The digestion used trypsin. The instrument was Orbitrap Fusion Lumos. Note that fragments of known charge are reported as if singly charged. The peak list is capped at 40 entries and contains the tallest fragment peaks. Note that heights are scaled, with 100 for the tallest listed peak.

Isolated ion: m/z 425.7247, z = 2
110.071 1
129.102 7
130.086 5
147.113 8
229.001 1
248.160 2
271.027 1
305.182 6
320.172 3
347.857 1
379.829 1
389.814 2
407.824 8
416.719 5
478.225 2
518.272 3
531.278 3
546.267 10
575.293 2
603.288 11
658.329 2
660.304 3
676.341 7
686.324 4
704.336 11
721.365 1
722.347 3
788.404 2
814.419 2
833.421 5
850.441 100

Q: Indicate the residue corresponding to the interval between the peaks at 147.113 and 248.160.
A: The gap equals 101.047 and corresponds to threonine (T), which has a residue mass of 101.048.

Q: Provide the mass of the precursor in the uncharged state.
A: The expression (m/z − 1.00728) × 2 evaluates to 849.435 Da.

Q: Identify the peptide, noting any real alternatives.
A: RYPEGTK, probability 95%

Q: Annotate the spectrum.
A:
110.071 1 ?
129.102 7 y1-H2O
130.086 5 y1-NH3
147.113 8 y1
229.001 1 ?
248.160 2 y2
271.027 1 ?
305.182 6 y3
320.172 3 b2
347.857 1 ?
379.829 1 ?
389.814 2 ?
407.824 8 ?
416.719 5 parent-H2O^2
478.225 2 ?
518.272 3 a4
531.278 3 y5
546.267 10 b4
575.293 2 a5
603.288 11 b5
658.329 2 ?
660.304 3 ?
676.341 7 a6
686.324 4 b6-H2O
704.336 11 b6
721.365 1 ?
722.347 3 ?
788.404 2 ?
814.419 2 ?
833.421 5 ?
850.441 100 parent

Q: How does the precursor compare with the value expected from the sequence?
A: The expected m/z is 425.7245, making the error +0.4 ppm.

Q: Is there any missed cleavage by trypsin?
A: 1, on the C-terminal side of R1.